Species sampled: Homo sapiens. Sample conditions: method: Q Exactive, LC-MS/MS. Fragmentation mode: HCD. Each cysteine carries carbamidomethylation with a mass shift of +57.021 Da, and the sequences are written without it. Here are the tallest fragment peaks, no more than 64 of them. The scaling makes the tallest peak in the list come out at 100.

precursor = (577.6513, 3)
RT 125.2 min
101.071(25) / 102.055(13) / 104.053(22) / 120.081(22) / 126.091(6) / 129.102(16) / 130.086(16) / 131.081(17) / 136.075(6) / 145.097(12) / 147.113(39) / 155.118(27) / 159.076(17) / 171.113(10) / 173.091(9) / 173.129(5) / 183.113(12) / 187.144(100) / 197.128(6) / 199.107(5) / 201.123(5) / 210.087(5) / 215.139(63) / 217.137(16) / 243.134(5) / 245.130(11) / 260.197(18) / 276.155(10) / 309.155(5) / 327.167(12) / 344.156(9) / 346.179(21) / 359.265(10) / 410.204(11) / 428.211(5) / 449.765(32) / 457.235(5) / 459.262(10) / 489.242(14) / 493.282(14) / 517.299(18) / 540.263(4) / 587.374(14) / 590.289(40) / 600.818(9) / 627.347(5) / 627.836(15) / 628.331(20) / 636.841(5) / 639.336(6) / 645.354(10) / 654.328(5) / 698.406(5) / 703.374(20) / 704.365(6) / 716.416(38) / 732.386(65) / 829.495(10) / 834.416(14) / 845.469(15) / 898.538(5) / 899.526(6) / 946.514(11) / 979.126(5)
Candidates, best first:
1) TLMLPTQTISQGAIEK | 99%
Chemical formula: C75H131N19O25S | Error: +2.1 ppm | Share of listed intensity explained: 59% | Measured neutral mass: 1729.932 Da
Peaks accounted for: 147.113 [y1], 276.155 [y2], 517.299 [y5], 645.354 [y6], 732.386 [y7], 845.469 [y8], 946.514 [y9], 636.841 [y12^2], 215.139 [b2], 346.179 [b3], 459.262 [b4], 129.102 [y1-H2O], 130.086 [y1-NH3], 627.347 [y6-H2O], 628.331 [y6-NH3], 627.836 [y12-H2O^2], 197.128 [b2-H2O], 187.144 [a2], 171.113 [internal PT-CO], 173.129 [internal IS-CO], 183.113 [internal IS-H2O], 199.107 [internal PT], 201.123 [internal IS], 217.137 [internal LM-CO], 243.134 [internal IE], 245.130 [internal LM], 309.155 [internal PTQ-H2O], 327.167 [internal PTQ], 344.156 [internal SQGA], 428.211 [internal PTQT], 101.071 [imm Q], 102.055 [imm E], 104.053 [imm M]
Looks chimeric with: TAVDGPDLEMLTGQER/3 at m/z 577.95, with 173.091 [b2], 489.242 [y4], 590.289 [y5], 703.374 [y6], 834.416 [y7]